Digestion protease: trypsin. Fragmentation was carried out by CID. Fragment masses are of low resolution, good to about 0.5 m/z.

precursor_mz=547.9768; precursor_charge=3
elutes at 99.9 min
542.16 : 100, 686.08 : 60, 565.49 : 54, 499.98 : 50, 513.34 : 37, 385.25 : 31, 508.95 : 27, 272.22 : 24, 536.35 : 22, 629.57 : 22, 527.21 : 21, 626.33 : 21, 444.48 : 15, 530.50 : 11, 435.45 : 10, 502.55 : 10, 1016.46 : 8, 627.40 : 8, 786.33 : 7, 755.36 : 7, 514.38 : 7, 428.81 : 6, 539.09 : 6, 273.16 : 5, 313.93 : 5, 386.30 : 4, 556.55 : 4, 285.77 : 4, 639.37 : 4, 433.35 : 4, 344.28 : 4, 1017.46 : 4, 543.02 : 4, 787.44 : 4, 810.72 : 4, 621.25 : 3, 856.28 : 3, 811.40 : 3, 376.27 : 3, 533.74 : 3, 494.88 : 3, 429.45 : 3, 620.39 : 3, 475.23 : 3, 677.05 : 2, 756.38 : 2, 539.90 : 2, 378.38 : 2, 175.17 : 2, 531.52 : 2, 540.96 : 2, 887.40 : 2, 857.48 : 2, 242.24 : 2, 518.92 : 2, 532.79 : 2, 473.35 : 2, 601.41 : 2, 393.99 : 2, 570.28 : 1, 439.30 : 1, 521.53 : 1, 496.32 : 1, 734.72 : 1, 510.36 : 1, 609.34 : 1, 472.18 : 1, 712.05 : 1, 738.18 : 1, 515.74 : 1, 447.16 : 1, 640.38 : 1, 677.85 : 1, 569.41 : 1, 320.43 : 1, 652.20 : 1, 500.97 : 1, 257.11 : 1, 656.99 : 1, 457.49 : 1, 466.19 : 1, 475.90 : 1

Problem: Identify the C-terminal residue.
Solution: R, arginine.

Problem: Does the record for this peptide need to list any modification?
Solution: Yes. Present: a TMT 6/10/11-plex tag on the N-terminus.

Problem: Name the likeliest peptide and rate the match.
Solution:
  (+229.16)-NPPTFTELQLPR - very strong

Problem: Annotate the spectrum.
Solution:
ion	m/z
y1	175.17
y2	272.22
b1	344.28
y6++	378.38
y3	385.25
y3 M+1	386.30
y7++	428.81
b6-H2O++	435.45
b6++	444.48
b7-H2O++	499.98
y8++	502.55
b7++	508.95
y4	513.34
y4 M+1	514.38
precursor-H2O+++	542.16
b8++	565.49
b9-H2O++	620.39
b4-H2O	621.25
y5	626.33
y5 M+1	627.40
b9++	629.57
b4	639.37
b4 M+1	640.38
b10++	686.08
y6	755.36
y6 M+1	756.38
b5	786.33
b5 M+1	787.44
b7	1016.46
b7 M+1	1017.46